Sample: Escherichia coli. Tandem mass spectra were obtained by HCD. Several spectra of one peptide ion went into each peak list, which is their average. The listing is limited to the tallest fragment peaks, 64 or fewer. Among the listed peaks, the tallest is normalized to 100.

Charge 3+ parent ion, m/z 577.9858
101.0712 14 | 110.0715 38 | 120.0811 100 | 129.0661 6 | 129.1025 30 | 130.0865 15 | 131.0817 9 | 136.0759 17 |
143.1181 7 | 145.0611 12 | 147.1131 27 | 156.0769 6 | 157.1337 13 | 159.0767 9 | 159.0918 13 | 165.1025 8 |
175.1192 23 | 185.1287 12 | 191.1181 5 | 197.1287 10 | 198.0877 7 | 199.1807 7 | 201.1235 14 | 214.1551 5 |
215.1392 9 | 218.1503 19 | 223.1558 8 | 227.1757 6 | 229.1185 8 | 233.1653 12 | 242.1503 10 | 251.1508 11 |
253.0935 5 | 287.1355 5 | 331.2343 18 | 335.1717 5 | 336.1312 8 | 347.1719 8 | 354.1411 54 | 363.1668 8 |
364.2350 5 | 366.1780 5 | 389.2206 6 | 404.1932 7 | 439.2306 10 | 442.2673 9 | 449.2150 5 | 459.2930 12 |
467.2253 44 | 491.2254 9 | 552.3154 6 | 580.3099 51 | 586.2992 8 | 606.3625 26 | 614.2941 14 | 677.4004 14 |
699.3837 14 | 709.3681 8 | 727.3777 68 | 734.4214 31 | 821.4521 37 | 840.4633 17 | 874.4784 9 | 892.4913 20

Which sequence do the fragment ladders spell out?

A precursor at m/z 577.9858 with charge 3+ means a neutral mass of 1730.936 Da.

From the C-terminus, the y series, with water plus one proton (19.018) as its origin:
y1 147.1131: +128.0953 = K
y2 218.1503: +71.0372 = A
y3 331.2343: +113.0840 = L/I
y4 459.2930: +128.0587 = Q
y5 606.3625: +147.0695 = F
y6 677.4004: +71.0379 = A
y7 734.4214: +57.0210 = G
y8 821.4521: +87.0307 = S
y9 892.4913: +71.0392 = A
What remains between the final y ion and the whole peptide (MH+)? 839.45 = an unresolved gap

b ions: N-terminus first, starting mass one proton (1.007):
b(n) 354.1411: +353.1338 = an unresolved gap
b(n) 467.2253: +113.0842 = L/I
b(n) 580.3099: +113.0846 = L/I
b(n) 727.3777: +147.0678 = F
b(n) 840.4633: +113.0856 = L/I

Partial sequence: {353.1338}LLFLASGAFQLAK. Read L as L or I.

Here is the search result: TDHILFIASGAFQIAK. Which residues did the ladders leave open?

353.1338 Da is TDH, whose residues add up to 353.134.
Calculated mass 1730.936 Da; observed 1730.936 Da.

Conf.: 99%
Identified fragments: 101.0712 -> imm Q, 110.0715 -> imm H, 120.0811 -> imm F, 129.0661 -> int(GA), 129.1025 -> y1-H2O, 130.0865 -> y1-NH3, 131.0817 -> int(AS-CO), 145.0611 -> int(SG), 147.1131 -> y1, 157.1337 -> int(IA-CO), 159.0767 -> int(AS), 185.1287 -> int(IA), 199.1807 -> int(IL-CO), 201.1235 -> y2-NH3, 214.1551 -> int(QI-CO), 218.1503 -> y2, 223.1558 -> int(HI-CO), 227.1757 -> int(IL), 242.1503 -> int(QI), 251.1508 -> int(HI), 253.0935 -> int(DH), 287.1355 -> int(ASGA), 331.2343 -> y3, 336.1312 -> b3-H2O, 347.1719 -> int(AFQ), 354.1411 -> b3, 363.1668 -> int(SGAF), 364.2350 -> int(HIL), 366.1780 -> int(DHI), 389.2206 -> int(FQI), 404.1932 -> int(GAFQ), 439.2306 -> a4, 442.2673 -> y4-NH3, 449.2150 -> b4-H2O, 459.2930 -> y4, 467.2253 -> b4, 552.3154 -> a5, 580.3099 -> b5, 606.3625 -> y5, 677.4004 -> y6, 699.3837 -> a6, 709.3681 -> b6-H2O, 727.3777 -> b6, 734.4214 -> y7, 821.4521 -> y8, 840.4633 -> b7, 874.4784 -> y9-H2O, 892.4913 -> y9